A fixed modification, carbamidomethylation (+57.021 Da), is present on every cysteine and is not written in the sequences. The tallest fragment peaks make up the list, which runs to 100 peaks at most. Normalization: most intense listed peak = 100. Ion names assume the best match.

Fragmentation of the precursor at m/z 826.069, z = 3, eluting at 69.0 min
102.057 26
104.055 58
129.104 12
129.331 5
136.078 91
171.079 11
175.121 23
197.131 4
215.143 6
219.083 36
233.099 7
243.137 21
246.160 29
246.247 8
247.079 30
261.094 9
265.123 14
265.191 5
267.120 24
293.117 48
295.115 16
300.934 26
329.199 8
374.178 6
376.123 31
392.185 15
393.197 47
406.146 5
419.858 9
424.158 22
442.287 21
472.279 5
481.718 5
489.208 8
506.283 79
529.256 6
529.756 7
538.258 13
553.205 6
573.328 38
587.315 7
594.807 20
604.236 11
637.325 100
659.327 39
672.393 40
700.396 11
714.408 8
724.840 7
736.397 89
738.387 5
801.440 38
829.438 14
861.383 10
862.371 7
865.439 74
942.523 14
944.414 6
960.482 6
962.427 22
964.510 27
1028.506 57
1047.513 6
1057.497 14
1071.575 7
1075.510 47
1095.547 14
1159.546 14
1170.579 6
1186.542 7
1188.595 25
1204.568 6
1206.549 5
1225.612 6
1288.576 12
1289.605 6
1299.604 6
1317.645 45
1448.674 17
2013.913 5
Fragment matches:
m/z 102.057: imm. E
m/z 104.055: imm. M
m/z 136.078: imm. Y
m/z 175.121: y1
m/z 197.131: TL-18 internal
m/z 215.143: TL internal
m/z 219.083: a2
m/z 233.099: ME-28 internal
m/z 243.137: EL internal
m/z 246.160: y2
m/z 247.079: b2
m/z 261.094: ME internal
m/z 265.123: YE-28 internal
m/z 267.120: MY-28 internal
m/z 293.117: YE internal
m/z 295.115: MY internal
m/z 329.199: y3-64
m/z 374.178: MEL internal
m/z 376.123: b3
m/z 392.185: YEV internal
m/z 393.197: y3
m/z 406.146: EMY-18 internal
m/z 424.158: EMY internal
m/z 442.287: y4-64
m/z 481.718: b8^2
m/z 489.208: b4
m/z 506.283: y4
m/z 529.256: b9-18^2
m/z 529.756: b9-18^2+i
m/z 538.258: b9^2
m/z 553.205: EMYE internal
m/z 573.328: y5-64
m/z 594.807: b10^2
m/z 604.236: b5
m/z 637.325: y5
m/z 659.327: b11^2
m/z 672.393: y6-64
m/z 724.840: b12^2
m/z 736.397: y6
m/z 801.440: y7-64
m/z 861.383: b7
m/z 865.439: y7
m/z 944.414: b8-18
m/z 962.427: b8
m/z 964.510: y8-64
m/z 1028.506: y8
m/z 1047.513: a9
m/z 1057.497: b9-18
m/z 1075.510: b9
m/z 1095.547: y9-64
m/z 1159.546: y9
m/z 1170.579: b10-18
m/z 1188.595: b10
m/z 1317.645: b11
m/z 1448.674: b12
Likeliest peptide: DMELDKETLLEMYEVMLM(ox)AR, probability 0.99
Calculated mass: 2475.1405 Da; Explained intensity: 87%; Order taken from the database: D1-M2, K6-E7

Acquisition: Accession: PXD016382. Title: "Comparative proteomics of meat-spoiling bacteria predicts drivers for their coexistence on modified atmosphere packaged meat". The peptides come from proteins digested with trypsin. Instrument: Q Exactive HF-X; fragmentation: HCD.